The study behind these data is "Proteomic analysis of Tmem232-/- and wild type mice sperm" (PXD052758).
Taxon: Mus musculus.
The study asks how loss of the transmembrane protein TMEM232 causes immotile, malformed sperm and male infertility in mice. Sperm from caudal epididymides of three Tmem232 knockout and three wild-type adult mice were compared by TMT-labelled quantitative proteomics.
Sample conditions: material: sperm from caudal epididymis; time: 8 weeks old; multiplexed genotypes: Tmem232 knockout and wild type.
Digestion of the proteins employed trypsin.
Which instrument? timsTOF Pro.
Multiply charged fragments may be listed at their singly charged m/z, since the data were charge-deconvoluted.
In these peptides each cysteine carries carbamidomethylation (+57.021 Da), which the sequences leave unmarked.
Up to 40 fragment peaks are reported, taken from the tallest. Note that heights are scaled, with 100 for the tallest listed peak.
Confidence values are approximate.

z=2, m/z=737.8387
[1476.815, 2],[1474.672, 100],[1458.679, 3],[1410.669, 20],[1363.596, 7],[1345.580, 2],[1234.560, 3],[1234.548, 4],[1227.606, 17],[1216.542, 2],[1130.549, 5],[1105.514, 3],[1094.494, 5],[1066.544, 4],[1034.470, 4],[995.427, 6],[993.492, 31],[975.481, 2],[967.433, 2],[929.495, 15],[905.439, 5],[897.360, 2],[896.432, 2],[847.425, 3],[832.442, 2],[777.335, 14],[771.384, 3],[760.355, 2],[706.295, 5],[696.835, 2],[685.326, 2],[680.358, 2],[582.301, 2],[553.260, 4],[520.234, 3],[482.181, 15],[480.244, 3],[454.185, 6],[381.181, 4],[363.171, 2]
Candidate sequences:
* SCPHPSETVVM[Oxidation]SK	very strong
Mods: oxidation on M11 | Formula: C60H99N17O22S2 | Share of listed intensity explained: 69% | Cleavages seen: 7 of 12 | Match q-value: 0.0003 | Taxon: Mus musculus
Peak identities: 381.181 -> y3, 480.244 -> y4, 680.358 -> y6, 896.432 -> y8, 993.492 -> y9, 1130.549 -> y10, 1227.606 -> y11, 482.181 -> b4, 995.427 -> b9, 1094.494 -> b10, 363.171 -> y3-H2O, 832.442 -> y8-CH4SO, 929.495 -> y9-CH4SO, 975.481 -> y9-H2O, 685.326 -> y12-H2O^2+, 454.185 -> a4, 967.433 -> a9, 1474.672 -> p